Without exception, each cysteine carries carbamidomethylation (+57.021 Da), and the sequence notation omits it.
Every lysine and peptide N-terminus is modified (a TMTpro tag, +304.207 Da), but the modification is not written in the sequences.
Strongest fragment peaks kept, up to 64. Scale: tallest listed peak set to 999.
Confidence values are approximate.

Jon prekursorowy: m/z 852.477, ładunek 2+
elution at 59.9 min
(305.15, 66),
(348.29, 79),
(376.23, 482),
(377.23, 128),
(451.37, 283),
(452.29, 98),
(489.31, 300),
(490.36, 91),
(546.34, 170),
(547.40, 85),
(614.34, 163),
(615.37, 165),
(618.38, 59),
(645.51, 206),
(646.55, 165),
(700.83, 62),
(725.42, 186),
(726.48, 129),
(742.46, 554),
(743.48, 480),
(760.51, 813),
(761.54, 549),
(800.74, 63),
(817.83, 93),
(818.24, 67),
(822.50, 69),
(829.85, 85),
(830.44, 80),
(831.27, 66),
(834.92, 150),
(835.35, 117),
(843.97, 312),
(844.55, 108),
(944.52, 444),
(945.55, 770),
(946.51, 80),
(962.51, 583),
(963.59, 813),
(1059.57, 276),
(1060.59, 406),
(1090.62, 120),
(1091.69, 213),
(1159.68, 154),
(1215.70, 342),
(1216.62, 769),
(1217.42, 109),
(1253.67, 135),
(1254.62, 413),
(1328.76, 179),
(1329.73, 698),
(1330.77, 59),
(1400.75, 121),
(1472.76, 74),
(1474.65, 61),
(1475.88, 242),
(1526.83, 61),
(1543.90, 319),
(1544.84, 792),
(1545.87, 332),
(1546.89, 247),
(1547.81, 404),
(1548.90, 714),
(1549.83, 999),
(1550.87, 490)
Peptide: AIGVDSDQYK (high, 99%)
Formula: C63[13C]14H124N14[15N]4O24
Explained intensity: 33%
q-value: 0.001
Measured neutral mass: 1702.939 Da
Ions assigned:
348.29,a(1)
376.23,b(1)
377.23,b(1) isotope
451.37,y(1)
452.29,y(1) isotope
489.31,b(2)
490.36,b(2) isotope
546.34,b(3)
614.34,y(2)
645.51,b(4)
725.42,y(3)-NH3
742.46,y(3)
760.51,b(5)
843.97,precursor-H2O^2+
944.52,y(5)
962.51,b(7)
1059.57,y(6)
1090.62,b(8)
1215.70,y(8)
1253.67,b(9)
1328.76,y(9)

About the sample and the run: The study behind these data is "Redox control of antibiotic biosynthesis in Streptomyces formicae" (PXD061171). Sample source (organism): Streptomyces formicae. The sample: material: whole-cell biomass; medium: SFM agar; time: 5 days growth. Proteins were proteolysed with trypsin. Fragmentation: CID; instrument: Orbitrap Eclipse. Low-resolution MS/MS; allow 0.5 m/z on fragment masses.